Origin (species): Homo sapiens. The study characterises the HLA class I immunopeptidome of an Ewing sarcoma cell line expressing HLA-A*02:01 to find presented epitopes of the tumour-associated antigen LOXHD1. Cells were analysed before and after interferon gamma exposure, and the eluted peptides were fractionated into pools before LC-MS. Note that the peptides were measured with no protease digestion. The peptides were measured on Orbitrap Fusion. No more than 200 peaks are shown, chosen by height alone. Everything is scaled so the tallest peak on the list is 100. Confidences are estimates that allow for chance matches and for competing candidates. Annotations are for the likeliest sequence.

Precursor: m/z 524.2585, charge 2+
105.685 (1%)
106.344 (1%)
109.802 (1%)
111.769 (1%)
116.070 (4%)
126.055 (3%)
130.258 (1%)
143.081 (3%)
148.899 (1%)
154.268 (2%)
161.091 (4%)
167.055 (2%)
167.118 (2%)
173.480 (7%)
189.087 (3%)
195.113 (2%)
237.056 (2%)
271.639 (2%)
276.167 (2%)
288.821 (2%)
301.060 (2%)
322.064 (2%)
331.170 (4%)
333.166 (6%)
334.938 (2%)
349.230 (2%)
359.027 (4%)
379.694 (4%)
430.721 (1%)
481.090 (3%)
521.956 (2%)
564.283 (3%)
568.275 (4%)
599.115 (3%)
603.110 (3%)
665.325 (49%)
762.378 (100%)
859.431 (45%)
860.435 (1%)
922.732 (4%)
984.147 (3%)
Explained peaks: {"276.17": "y2+ +RT", "568.28": "y4+ +YE", "665.33": "y5+ +P", "333.17": "y5++", "762.38": "y6+ +P", "859.43": "y7+ +P", "189.09": "b2+ +ST", "161.09": "a2+", "167.12": "internal PP-CO", "195.11": "internal PP", "860.44": "y7+ 13C"}
Likeliest peptide: STPPPYERT
How sure: 99%
Modifications: none; Chemical formula: C46H70N12O16; Theoretical neutral mass: 1046.5033 Da; Precursor mass error: -0.8 ppm; Matched intensity: 75%; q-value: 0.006; Organism: Homo sapiens; Observed mass: 1046.502 Da; Order not shown by the fragments: S1-T2, Y6-E7, R8-T9